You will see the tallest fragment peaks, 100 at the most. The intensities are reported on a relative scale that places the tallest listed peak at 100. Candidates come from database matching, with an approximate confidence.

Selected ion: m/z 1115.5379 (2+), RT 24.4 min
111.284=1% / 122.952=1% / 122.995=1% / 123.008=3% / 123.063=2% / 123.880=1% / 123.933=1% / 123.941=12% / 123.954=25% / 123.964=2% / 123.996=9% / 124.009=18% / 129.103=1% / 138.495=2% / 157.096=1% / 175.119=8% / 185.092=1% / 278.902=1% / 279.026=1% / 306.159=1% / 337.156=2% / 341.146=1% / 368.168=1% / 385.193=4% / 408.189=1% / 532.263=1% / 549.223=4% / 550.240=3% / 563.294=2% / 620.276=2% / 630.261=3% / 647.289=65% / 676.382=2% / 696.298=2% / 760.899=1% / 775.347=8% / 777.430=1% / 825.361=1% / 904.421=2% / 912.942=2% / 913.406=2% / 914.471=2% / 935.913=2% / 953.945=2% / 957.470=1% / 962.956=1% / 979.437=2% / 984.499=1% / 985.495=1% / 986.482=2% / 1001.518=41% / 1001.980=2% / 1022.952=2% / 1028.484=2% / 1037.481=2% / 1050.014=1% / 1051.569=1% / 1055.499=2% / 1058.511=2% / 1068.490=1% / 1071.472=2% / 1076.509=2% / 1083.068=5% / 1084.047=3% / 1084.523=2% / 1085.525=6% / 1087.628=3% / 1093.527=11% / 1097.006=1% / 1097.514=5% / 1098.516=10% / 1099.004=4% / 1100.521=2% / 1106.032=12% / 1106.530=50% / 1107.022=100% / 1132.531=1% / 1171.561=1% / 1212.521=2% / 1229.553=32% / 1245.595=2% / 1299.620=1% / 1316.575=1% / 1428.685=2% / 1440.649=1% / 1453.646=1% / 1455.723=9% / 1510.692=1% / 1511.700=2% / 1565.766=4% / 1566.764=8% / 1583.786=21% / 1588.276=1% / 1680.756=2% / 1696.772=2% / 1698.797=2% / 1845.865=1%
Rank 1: NNRFDQPIEDSHTLGTVMR
Match probability: 0.99
Other contenders: -
PTMs: none
Elemental formula: C93H148N30O32S
Monoisotopic mass: 2229.0597 Da
Backbone bonds with an ion: 13 of 18
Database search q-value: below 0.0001
From protein: Sulfatase (Amuc_0451, B2UNH7)
Protein positions: 118-136
Protein's organism: Akkermansia muciniphila
Observed mass: 2229.061 Da
Peak identities: 1107.02 = p-NH3++ | 647.29 = b5 | 1106.53 = p-H2O++ | 1001.52 = y9 | 1229.55 = b10 | 1583.79 = y14 | 1098.52 = y10-H2O | 1455.72 = y13 | 775.35 = b6 | 1566.76 = y14-NH3 | 175.12 = y1 | 1097.51 = b9-NH3 | 385.19 = b3 | 1565.77 = y14-H2O | 630.26 = b5-NH3 | 953.95 = b17-H2O++ | 904.42 = b16-H2O++ | 1058.51 = y18++ | 914.47 = y8 | 1212.52 = b10-NH3 | 1028.48 = b18++ | 676.38 = y6 | 563.29 = y5 | 1245.60 = y11 | 1698.80 = y15 | 985.50 = b8 | 777.43 = y7 | 984.50 = y9-NH3 | 368.17 = b3-NH3 | 1845.87 = y16 | 1453.65 = b12 | 1050.01 = y18-NH3++ | 1316.58 = b11 | 341.15 = internal DQP | 962.96 = b17++ | 306.16 = y2 | 532.26 = b4

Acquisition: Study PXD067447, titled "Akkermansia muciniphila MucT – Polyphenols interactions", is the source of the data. Organism of origin: Akkermansia muciniphila ATCC BAA-835. Conditions of this sample: strain: MucT (ATCC BAA-835); material: cells; medium: basal medium; treatment: vehicle control; time: 21 h. Peptides were generated by digestion with trypsin. Peptides were fragmented with HCD and the spectra were recorded on Orbitrap Exploris 480.